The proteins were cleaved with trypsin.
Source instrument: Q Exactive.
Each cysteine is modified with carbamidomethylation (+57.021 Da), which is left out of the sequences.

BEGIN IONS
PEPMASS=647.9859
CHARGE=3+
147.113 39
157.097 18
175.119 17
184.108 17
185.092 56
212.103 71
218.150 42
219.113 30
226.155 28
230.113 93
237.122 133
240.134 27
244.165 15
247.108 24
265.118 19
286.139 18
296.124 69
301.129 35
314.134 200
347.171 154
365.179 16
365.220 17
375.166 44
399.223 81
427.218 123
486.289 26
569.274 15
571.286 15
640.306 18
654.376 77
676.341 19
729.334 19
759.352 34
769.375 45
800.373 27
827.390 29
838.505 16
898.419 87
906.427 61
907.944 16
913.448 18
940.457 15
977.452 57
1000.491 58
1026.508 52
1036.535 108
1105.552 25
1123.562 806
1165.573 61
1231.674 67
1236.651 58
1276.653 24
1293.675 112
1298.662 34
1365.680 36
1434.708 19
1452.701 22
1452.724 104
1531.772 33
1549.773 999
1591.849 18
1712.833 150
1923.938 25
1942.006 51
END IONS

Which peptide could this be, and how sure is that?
{"GATYPSEIPKEDSTTFAK": "99%"}

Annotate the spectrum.
mz,ion
147.113,y1
157.097,int. PS-CO
185.092,int. PS
212.103,b3-H2O
218.150,y2
219.113,int. FA
226.155,int. PK
230.113,b3
237.122,int. TY-CO
247.108,int. TY-H2O
265.118,int. TY
296.124,int. PSE-H2O
314.134,int. PSE
365.220,y3
375.166,b4-H2O
427.218,int. PSEI
769.375,y7
898.419,y8
1026.508,y9
1105.552,y10-H2O
1123.562,y10
1236.651,y11
1365.680,y12
1434.708,y13-H2O
1452.724,y13
1531.772,y14-H2O
1549.773,y14
1712.833,y15

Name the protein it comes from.
LIM domain only protein 7 (LMO7, Q8WWI1), residues 835 to 852.

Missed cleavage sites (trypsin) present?
Yes; the enzyme missed 1, after K10.

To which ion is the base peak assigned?
m/z 1549.773 corresponds to y14, i.e. the last 14 residues (PSEIPKEDSTTFAK), charge 1+.

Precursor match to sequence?
The calculated m/z equals 647.9862; accordingly, the error equals -0.4 ppm.